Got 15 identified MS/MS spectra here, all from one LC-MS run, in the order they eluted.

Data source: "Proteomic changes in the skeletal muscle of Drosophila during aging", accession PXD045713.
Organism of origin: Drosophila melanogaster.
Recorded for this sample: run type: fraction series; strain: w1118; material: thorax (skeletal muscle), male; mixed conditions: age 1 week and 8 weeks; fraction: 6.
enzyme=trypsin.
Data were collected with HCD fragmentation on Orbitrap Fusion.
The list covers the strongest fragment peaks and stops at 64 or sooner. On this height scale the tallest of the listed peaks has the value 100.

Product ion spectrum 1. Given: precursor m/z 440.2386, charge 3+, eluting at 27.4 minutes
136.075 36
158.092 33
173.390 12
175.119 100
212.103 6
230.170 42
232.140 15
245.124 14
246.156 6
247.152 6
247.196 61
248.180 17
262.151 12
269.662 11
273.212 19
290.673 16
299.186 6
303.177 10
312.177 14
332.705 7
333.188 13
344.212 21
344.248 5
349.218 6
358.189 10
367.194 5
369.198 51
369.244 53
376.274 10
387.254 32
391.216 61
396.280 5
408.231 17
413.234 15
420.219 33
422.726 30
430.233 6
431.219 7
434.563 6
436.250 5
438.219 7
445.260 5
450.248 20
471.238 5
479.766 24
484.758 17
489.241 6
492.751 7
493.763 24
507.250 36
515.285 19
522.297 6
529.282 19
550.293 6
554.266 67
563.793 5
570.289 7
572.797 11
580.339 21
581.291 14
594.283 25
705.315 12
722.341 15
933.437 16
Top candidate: (tmt)-RPNQSSSASR
Reliability: confident
Explained peaks: y(1) (175.12), y(2) (262.15), y(3) (333.19), y(4) (420.22), y(5) (507.25), y(6) (594.28), y(7) (722.34), y(9) (933.44), b(3)(2+) (299.19), b(6)(2+) (450.25), b(7)(2+) (493.76), b(8)(2+) (529.28), b(9)(2+) (572.80), y(1)-NH3 (158.09), y(2)-NH3 (245.12), y(5)-H2O (489.24), y(7)-NH3 (705.32), b(3)-NH3 (580.34), b(3)-NH3(2+) (290.67), b(7)-H2O(2+) (484.76), b(9)-H2O(2+) (563.79), p-NH3(3+) (434.56), intact tag (230.17)

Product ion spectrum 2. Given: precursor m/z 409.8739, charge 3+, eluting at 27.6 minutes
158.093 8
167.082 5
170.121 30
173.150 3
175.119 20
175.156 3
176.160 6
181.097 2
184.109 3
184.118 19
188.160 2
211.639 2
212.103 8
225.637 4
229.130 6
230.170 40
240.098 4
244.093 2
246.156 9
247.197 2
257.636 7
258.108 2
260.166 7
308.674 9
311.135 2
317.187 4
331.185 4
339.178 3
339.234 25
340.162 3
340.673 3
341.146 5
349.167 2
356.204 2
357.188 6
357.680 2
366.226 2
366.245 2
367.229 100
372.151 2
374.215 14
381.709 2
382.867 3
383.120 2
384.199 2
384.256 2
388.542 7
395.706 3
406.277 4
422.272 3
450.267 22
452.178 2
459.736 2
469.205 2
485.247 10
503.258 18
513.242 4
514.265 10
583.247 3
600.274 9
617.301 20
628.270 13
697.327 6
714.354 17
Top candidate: (tmt)-HM(ox)PNEQAR
Reliability: confident
Explained peaks: y(1) (175.12), y(2) (246.16), y(3) (374.22), y(4) (503.26), y(5) (617.30), y(6) (714.35), y(6)(2+) (357.68), b(1) (367.23), b(1)(2+) (184.12), b(2) (514.27), b(2)(2+) (257.64), y(1)-NH3 (158.09), y(2)-NH3 (229.13), y(3)-H2O (356.20), y(3)-NH3 (357.19), y(4)-H2O (485.25), y(5)-NH3 (600.27), y(6)-NH3 (697.33), y(6)-NH3(2+) (349.17), b(2)-CH4SO (450.27), a(1) (339.23), p-CH4SO(3+) (388.54), internal PN-CO (184.11), internal PN (212.10), internal EQ-H2O (240.10), internal NE (244.09), internal EQ (258.11), internal PNE (341.15), internal NEQ (372.15), internal PNEQ (469.21), intact tag (230.17)

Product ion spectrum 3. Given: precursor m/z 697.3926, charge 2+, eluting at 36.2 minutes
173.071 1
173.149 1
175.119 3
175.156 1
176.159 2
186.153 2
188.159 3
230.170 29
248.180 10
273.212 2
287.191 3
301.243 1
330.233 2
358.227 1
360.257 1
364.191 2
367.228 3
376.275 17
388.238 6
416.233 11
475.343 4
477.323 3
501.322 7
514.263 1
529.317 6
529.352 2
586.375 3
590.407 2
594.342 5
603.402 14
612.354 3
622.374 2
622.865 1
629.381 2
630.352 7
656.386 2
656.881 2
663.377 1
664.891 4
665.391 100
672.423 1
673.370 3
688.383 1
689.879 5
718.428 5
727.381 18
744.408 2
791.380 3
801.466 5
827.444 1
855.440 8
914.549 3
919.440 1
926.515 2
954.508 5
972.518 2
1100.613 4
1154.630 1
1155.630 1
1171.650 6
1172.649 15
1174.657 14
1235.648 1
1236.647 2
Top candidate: (tmt)-GELM(ox)DQVK(tmt)
Reliability: confident
Explained peaks: y(1) (376.28), y(2) (475.34), y(3) (603.40), y(4) (718.43), b(1) (287.19), b(2) (416.23), b(3) (529.32), b(5) (791.38), b(6) (919.44), y(3)-NH3 (586.38), y(5)-CH4SO (801.47), y(6)-CH4SO (914.55), b(4)-CH4SO (612.35), b(5)-CH4SO (727.38), b(6)-CH4SO (855.44), b(7)-CH4SO (954.51), a(2) (388.24), a(3) (501.32), p-CH4SO(2+) (665.39), p-H2O(2+) (688.38), intact tag (230.17)

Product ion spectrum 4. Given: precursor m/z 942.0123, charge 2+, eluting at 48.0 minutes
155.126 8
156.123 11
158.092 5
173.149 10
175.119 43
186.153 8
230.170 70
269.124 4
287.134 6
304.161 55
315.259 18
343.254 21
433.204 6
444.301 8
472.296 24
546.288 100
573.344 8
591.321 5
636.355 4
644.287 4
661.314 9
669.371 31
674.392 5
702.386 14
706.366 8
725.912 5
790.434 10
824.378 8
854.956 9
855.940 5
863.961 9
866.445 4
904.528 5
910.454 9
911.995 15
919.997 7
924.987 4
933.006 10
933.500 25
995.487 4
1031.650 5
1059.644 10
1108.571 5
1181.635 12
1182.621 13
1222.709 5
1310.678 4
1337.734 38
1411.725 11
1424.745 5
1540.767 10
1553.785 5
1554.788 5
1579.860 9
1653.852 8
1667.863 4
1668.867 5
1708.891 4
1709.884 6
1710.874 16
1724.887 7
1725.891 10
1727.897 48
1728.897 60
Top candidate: (tmt)-LETEK(tmt)YDLEER
Reliability: confident
Explained peaks: y(1) (175.12), y(2) (304.16), y(3) (433.20), y(4) (546.29), y(5) (661.31), y(6) (824.38), y(7) (1181.64), y(7)(2+) (591.32), y(8) (1310.68), y(9) (1411.73), y(9)(2+) (706.37), y(10) (1540.77), b(1) (343.25), b(2) (472.30), b(3) (573.34), b(4) (702.39), b(5) (1059.64), b(6) (1222.71), b(7) (1337.73), b(7)(2+) (669.37), b(8)(2+) (725.91), b(9) (1579.86), b(9)(2+) (790.43), b(10) (1708.89), b(10)(2+) (854.96), y(1)-NH3 (158.09), y(2)-NH3 (287.13), y(5)-NH3 (644.29), a(1) (315.26), a(2) (444.30), a(4) (674.39), a(5) (1031.65), p-H2O(2+) (933.01), p-NH3(2+) (933.50), internal K(tmt)YD (636.36), intact tag (230.17), b(10) isotope (1709.88)

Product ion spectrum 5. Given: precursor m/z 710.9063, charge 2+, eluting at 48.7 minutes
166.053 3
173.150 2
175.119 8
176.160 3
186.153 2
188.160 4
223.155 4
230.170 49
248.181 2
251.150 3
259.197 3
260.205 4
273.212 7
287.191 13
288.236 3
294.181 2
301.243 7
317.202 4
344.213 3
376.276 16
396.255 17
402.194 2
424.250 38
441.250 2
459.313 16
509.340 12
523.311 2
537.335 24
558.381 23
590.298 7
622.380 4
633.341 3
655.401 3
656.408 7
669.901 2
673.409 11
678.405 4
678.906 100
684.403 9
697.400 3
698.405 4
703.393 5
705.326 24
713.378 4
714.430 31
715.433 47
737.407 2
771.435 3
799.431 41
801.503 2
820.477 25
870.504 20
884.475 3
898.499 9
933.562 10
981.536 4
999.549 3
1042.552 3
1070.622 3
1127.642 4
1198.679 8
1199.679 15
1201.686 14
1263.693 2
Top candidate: (tmt)-GHIFDVM(ox)K(tmt)
Reliability: confident
Explained peaks: y(1) (376.28), y(2) (523.31), y(3) (622.38), y(4) (737.41), y(5) (884.48), b(1) (287.19), b(2) (424.25), b(3) (537.34), b(4) (684.40), b(5) (799.43), b(6) (898.50), y(2)-CH4SO (459.31), y(3)-CH4SO (558.38), y(4)-CH4SO (673.41), y(5)-CH4SO (820.48), y(6)-CH4SO (933.56), y(7)-CH4SO (1070.62), b(7)-CH4SO (981.54), a(1) (259.20), a(2) (396.26), a(3) (509.34), a(4) (656.41), a(5) (771.44), a(6) (870.50), p-CH4SO(2+) (678.91), intact tag (230.17)

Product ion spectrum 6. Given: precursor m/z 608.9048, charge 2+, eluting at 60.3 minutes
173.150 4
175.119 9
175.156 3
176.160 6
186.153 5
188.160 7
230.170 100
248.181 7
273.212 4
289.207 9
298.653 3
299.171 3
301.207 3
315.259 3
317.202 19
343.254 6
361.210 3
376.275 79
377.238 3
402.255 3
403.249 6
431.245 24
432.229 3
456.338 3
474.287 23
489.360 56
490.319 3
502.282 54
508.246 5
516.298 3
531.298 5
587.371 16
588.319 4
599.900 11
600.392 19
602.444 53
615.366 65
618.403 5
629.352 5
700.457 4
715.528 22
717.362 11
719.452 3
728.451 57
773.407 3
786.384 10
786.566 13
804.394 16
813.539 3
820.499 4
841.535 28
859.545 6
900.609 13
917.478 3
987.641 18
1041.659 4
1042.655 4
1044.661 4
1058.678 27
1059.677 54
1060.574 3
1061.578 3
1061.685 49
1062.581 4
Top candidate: (tmt)-SNAIILK(tmt)
Reliability: probable
Lower-ranked matches: (tmt)-SNAILLK(tmt) [unlikely]
Explained peaks for the first candidate: y(1) (376.28), y(2) (489.36), y(3) (602.44), y(4) (715.53), y(5) (786.57), y(6) (900.61), b(1) (317.20), b(2) (431.25), b(3) (502.28), b(4) (615.37), b(5) (728.45), b(6) (841.54), a(1) (289.21), a(2) (403.25), a(3) (474.29), a(4) (587.37), a(5) (700.46), a(6) (813.54), p-H2O(2+) (599.90), p-NH3(2+) (600.39), internal NAI (299.17), intact tag (230.17)

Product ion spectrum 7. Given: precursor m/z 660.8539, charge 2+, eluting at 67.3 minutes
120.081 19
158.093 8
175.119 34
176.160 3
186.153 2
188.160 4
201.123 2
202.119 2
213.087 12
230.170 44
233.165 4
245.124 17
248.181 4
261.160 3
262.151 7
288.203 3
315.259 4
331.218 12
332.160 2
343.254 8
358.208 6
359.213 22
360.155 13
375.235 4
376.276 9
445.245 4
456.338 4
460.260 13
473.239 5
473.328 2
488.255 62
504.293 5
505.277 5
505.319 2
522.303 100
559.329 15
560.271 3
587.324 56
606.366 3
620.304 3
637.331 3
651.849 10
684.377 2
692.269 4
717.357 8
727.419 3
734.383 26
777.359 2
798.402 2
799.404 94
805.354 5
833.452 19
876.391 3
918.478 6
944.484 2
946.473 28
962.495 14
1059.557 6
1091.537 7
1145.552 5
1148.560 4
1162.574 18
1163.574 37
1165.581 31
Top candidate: (tmt)-EEVPDFLSR
Reliability: confident
Explained peaks: y(1) (175.12), y(2) (262.15), y(3) (375.24), y(4) (522.30), y(5) (637.33), y(6) (734.38), y(7) (833.45), y(8) (962.50), b(1) (359.21), b(2) (488.26), b(3) (587.32), b(4) (684.38), b(5) (799.40), b(6) (946.47), b(7) (1059.56), y(1)-NH3 (158.09), y(2)-NH3 (245.12), y(3)-NH3 (358.21), y(4)-H2O (504.29), y(4)-NH3 (505.28), y(5)-NH3 (620.30), y(6)-NH3 (717.36), y(8)-H2O (944.48), y(8)-NH3(2+) (473.24), a(1) (331.22), a(2) (460.26), a(3) (559.33), a(6) (918.48), p-H2O(2+) (651.85), internal LS (201.12), internal PD (213.09), internal FL-CO (233.17), internal FL (261.16), internal PDF (360.16), internal PDFLS (560.27), immonium F (120.08), intact tag (230.17)

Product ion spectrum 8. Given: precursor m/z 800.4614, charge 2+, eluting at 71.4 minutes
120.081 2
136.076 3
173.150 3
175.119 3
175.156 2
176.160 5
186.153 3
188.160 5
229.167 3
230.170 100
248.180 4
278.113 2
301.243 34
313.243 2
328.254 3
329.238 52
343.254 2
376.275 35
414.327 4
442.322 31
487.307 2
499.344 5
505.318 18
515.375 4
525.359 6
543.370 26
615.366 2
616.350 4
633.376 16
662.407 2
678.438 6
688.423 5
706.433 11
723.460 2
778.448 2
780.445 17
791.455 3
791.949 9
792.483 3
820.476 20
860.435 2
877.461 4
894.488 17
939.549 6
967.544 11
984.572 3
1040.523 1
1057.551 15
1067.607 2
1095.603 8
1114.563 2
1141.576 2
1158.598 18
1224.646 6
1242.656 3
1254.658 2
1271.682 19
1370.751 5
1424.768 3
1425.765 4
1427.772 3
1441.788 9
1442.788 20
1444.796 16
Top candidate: (tmt)-VLTYNFQEK(tmt)
Reliability: confident
Explained peaks: y(1) (376.28), y(2) (505.32), y(3) (633.38), y(4) (780.45), y(5) (894.49), y(6) (1057.55), y(7) (1158.60), y(8) (1271.68), b(1) (329.24), b(2) (442.32), b(3) (543.37), b(4) (706.43), b(5) (820.48), b(6) (967.54), b(7) (1095.60), b(8) (1224.65), y(2)-H2O (487.31), y(3)-H2O (615.37), y(3)-NH3 (616.35), y(5)-NH3 (877.46), y(6)-NH3 (1040.52), y(7)-NH3 (1141.58), y(8)-NH3 (1254.66), b(3)-H2O (525.36), b(4)-H2O (688.42), a(1) (301.24), a(2) (414.33), a(3) (515.38), a(4) (678.44), a(5) (792.48), a(6) (939.55), a(7) (1067.61), p-H2O(2+) (791.46), p-NH3(2+) (791.95), internal YN (278.11), immonium F (120.08), immonium Y (136.08), intact tag (230.17)

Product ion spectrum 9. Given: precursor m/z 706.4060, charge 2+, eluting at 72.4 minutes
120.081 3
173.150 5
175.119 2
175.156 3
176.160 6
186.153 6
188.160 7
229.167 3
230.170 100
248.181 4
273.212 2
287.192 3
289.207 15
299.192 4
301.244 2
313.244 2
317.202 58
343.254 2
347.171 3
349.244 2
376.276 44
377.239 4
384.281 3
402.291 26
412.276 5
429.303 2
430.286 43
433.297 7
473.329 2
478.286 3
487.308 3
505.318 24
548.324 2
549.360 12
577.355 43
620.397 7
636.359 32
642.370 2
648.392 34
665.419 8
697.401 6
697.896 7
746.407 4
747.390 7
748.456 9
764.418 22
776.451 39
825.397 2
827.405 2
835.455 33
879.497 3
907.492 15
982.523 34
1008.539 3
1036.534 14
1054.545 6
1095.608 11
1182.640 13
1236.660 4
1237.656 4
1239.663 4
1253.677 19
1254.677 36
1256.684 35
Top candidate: (tmt)-SIFAQMEK(tmt)
Reliability: confident
Explained peaks: y(1) (376.28), y(2) (505.32), y(3) (636.36), y(4) (764.42), y(5) (835.46), y(6) (982.52), y(7) (1095.61), b(1) (317.20), b(2) (430.29), b(3) (577.36), b(4) (648.39), b(5) (776.45), b(6) (907.49), b(7) (1036.53), y(2)-H2O (487.31), y(4)-H2O (746.41), y(4)-NH3 (747.39), b(2)-H2O (412.28), a(1) (289.21), a(2) (402.29), a(3) (549.36), a(4) (620.40), a(5) (748.46), a(6) (879.50), a(7) (1008.54), p-H2O(2+) (697.40), p-NH3(2+) (697.90), internal FAQ (347.17), immonium F (120.08), intact tag (230.17)

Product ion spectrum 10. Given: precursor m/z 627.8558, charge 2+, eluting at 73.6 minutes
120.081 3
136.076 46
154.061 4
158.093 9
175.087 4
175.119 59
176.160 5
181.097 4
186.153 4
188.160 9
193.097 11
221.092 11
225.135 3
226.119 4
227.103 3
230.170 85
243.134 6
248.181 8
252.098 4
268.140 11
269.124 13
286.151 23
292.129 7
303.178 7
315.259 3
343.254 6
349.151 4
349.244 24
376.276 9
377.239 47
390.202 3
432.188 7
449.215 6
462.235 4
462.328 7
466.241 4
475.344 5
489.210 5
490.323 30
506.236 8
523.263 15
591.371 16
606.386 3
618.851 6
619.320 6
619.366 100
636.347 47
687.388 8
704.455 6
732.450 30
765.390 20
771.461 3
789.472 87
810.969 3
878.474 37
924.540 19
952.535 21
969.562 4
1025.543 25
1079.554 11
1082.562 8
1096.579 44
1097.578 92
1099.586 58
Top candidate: (tmt)-FLEIGYQR
Reliability: confident
Explained peaks: y(1) (175.12), y(2) (303.18), y(3) (466.24), y(4) (523.26), y(5) (636.35), y(6) (765.39), y(7) (878.47), b(1) (377.24), b(2) (490.32), b(3) (619.37), b(4) (732.45), b(5) (789.47), b(6) (952.54), y(1)-NH3 (158.09), y(2)-NH3 (286.15), y(3)-NH3 (449.22), y(4)-NH3 (506.24), y(5)-NH3 (619.32), b(5)-H2O (771.46), a(1) (349.24), a(2) (462.33), a(3) (591.37), a(4) (704.46), a(6) (924.54), p-H2O(2+) (618.85), internal GY-CO (193.10), internal GY (221.09), internal LE (243.13), internal YQ (292.13), internal GYQ (349.15), internal IGYQ (462.24), immonium F (120.08), immonium Y (136.08), intact tag (230.17)

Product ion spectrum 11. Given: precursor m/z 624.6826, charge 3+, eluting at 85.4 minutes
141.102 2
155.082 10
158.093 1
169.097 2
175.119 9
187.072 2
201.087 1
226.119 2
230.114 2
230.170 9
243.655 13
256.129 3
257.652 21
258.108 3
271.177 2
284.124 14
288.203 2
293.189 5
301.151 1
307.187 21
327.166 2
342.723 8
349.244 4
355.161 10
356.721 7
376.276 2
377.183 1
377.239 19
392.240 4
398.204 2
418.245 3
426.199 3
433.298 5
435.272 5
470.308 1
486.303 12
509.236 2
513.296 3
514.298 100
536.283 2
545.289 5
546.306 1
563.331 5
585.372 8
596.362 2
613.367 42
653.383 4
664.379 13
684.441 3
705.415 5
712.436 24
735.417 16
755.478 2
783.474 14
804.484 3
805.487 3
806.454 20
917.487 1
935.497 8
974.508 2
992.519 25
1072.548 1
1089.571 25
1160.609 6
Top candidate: (tmt)-FHVVAPGEAATQFLR
Reliability: confident
Explained peaks: y(1) (175.12), y(2) (288.20), y(3) (435.27), y(4) (563.33), y(5) (664.38), y(6) (735.42), y(7) (806.45), y(8) (935.50), y(9) (992.52), y(10) (1089.57), y(10)(2+) (545.29), y(11) (1160.61), b(1) (377.24), b(2) (514.30), b(2)(2+) (257.65), b(3) (613.37), b(3)(2+) (307.19), b(4) (712.44), b(4)(2+) (356.72), b(5) (783.47), b(5)(2+) (392.24), y(1)-NH3 (158.09), y(2)-NH3 (271.18), y(3)-NH3 (418.25), y(4)-NH3 (546.31), y(8)-H2O (917.49), y(9)-H2O (974.51), y(10)-NH3 (1072.55), y(10)-H2O(2+) (536.28), a(1) (349.24), a(2) (486.30), a(3) (585.37), a(4) (684.44), a(5) (755.48), internal AP-CO (141.10), internal PG (155.08), internal AP (169.10), internal GE (187.07), internal EA (201.09), internal APG (226.12), internal TQ (230.11), internal GEA (258.11), internal PGE (284.12), internal ATQ (301.15), internal APGE (355.16), internal TQF (377.18), internal PGEAA (426.20), intact tag (230.17)

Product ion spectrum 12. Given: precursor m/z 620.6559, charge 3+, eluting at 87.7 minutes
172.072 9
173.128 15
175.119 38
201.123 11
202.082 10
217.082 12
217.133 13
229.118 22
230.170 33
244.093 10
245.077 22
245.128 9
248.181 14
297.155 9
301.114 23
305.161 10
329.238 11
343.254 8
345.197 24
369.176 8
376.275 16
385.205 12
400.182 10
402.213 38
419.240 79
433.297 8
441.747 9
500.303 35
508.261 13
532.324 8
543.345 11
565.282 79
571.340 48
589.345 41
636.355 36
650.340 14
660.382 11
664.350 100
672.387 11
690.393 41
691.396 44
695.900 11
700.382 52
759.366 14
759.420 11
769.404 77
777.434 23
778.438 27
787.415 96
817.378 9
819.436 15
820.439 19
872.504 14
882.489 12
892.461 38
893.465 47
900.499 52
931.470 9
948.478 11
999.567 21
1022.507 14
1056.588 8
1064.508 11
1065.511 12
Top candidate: (tmt)-VGNAESIVGNEINSID
Reliability: confident
Explained peaks: b(1) (329.24), b(3) (500.30), b(4) (571.34), b(5) (700.38), b(6) (787.42), b(7) (900.50), b(8) (999.57), b(9) (1056.59), y(2)-H2O (229.12), b(6)-H2O (769.40), b(7)-H2O (882.49), a(4) (543.35), a(5) (672.39), a(6) (759.42), a(7) (872.50), internal GNE (301.11), internal VGNE (400.18), intact tag (230.17)

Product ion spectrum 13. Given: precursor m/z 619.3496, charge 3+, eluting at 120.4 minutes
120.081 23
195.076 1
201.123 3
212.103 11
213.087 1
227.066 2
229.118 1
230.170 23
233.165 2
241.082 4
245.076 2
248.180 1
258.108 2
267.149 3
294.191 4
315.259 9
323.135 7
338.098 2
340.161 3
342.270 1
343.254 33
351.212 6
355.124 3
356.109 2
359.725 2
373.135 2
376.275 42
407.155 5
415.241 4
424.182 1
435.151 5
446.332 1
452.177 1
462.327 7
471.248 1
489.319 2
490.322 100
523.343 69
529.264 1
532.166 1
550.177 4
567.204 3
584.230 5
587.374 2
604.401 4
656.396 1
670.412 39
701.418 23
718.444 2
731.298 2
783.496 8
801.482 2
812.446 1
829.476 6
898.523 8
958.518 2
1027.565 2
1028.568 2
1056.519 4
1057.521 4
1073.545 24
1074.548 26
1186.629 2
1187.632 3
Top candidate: (tmt)-IFPNQEDLFFK(tmt)
Reliability: confident
Explained peaks: y(1) (376.28), y(2) (523.34), y(3) (670.41), y(4) (783.50), y(5) (898.52), y(6) (1027.57), b(1) (343.25), b(2) (490.32), b(3) (587.37), b(4) (701.42), b(5) (829.48), b(6) (958.52), b(7) (1073.55), b(8) (1186.63), b(5)-NH3 (812.45), b(7)-NH3 (1056.52), a(1) (315.26), a(2) (462.33), a(5) (801.48), internal DL-CO (201.12), internal PN (212.10), internal ED-H2O (227.07), internal DL (229.12), internal ED (245.08), internal QE (258.11), internal PNQ (340.16), internal QED-H2O (355.12), internal QED (373.14), internal PNQED (584.23), immonium F (120.08), intact tag (230.17), y(6) isotope (1028.57), b(7)-NH3 isotope (1057.52), b(7) isotope (1074.55), b(8) isotope (1187.63)

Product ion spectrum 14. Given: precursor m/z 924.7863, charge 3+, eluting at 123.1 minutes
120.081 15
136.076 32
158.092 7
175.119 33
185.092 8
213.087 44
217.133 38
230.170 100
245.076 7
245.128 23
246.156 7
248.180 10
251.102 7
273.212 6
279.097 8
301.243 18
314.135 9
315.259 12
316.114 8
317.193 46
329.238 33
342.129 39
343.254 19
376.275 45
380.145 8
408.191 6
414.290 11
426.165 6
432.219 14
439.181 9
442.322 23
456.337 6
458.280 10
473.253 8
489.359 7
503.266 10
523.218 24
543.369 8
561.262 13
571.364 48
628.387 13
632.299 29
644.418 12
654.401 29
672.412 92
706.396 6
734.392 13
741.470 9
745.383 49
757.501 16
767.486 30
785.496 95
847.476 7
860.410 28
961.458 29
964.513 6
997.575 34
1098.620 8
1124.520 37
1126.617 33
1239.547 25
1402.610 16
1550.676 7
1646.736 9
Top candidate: (tmt)-VLETLPDEPFYDYTDIAEDAAR
Reliability: confident
Explained peaks: y(1) (175.12), y(2) (246.16), y(3) (317.19), y(4) (432.22), y(5) (561.26), y(6) (632.30), y(7) (745.38), y(8) (860.41), y(9) (961.46), y(10) (1124.52), y(11) (1239.55), y(12) (1402.61), y(14) (1646.74), b(1) (329.24), b(2) (442.32), b(3) (571.36), b(4) (672.41), b(5) (785.50), b(7) (997.58), b(8) (1126.62), y(1)-NH3 (158.09), b(4)-H2O (654.40), b(5)-H2O (767.49), a(1) (301.24), a(3) (543.37), a(4) (644.42), a(5) (757.50), a(8) (1098.62), internal PD-CO (185.09), internal PD (213.09), internal PF-CO (217.13), internal DE (245.08), internal PF (245.13), internal YD-CO (251.10), internal YD (279.10), internal AED (316.11), internal PDE (342.13), internal DYT (380.15), internal PFY (408.19), internal FYD (426.17), internal PDEP (439.18), internal PFYD (523.22), immonium F (120.08), immonium Y (136.08), intact tag (230.17)

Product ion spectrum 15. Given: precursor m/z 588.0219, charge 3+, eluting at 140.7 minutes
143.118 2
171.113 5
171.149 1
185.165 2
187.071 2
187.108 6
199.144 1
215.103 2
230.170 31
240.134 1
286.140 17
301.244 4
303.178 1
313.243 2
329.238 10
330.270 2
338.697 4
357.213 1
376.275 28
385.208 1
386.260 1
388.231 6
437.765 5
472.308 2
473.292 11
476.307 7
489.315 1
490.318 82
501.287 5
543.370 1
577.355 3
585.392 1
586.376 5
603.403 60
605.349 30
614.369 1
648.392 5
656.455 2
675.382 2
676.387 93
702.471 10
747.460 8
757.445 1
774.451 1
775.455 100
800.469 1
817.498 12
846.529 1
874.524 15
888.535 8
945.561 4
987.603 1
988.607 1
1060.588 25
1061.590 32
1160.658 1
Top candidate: (tmt)-VFEAVVADVLNK(tmt)
Reliability: confident
Explained peaks: y(1) (376.28), y(2) (490.32), y(3) (603.40), y(4) (702.47), y(5) (817.50), y(6) (888.54), y(7) (987.60), b(1) (329.24), b(2) (476.31), b(3) (605.35), b(4) (676.39), b(5) (775.46), b(6) (874.52), b(7) (945.56), b(8) (1060.59), y(2)-H2O (472.31), y(2)-NH3 (473.29), y(3)-H2O (585.39), y(3)-NH3 (586.38), y(5)-NH3 (800.47), b(5)-H2O (757.45), a(1) (301.24), a(3) (577.36), a(4) (648.39), a(5) (747.46), a(6) (846.53), internal AV-CO (143.12), internal AV (171.11), internal VV-CO (171.15), internal AD (187.07), internal DV-CO (187.11), internal VV (199.14), internal DV (215.10), internal VAD (286.14), internal VVAD (385.21), intact tag (230.17), y(7) isotope (988.61), b(8) isotope (1061.59)